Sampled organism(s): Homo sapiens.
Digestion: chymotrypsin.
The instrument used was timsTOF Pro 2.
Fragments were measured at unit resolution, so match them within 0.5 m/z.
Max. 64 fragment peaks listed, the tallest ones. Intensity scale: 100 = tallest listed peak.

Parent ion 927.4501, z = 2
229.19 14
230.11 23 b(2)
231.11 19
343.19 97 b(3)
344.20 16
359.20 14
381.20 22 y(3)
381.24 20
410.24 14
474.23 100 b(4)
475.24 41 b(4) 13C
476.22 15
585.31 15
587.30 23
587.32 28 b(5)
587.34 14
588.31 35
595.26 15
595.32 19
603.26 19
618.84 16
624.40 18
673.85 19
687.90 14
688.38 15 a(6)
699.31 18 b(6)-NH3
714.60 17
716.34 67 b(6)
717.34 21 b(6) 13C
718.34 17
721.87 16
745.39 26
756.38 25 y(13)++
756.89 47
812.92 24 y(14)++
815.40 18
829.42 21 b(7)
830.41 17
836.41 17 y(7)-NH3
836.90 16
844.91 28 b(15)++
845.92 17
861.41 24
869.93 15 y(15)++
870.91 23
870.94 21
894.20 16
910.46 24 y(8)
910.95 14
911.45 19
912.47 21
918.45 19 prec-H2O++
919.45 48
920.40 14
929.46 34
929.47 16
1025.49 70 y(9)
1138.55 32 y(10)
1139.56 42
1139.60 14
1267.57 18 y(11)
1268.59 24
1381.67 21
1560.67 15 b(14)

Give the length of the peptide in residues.
16 residues.

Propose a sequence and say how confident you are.
DNLMLELDGTENKSKF, near certain

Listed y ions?
y3, y8, y9, y10, y11, y13, y14 and y15.

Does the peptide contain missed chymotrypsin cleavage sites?
3; cleavage was missed after L3, L5 and L7.

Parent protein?
Gamma-enolase (ENO2, P09104), residues 91 to 106.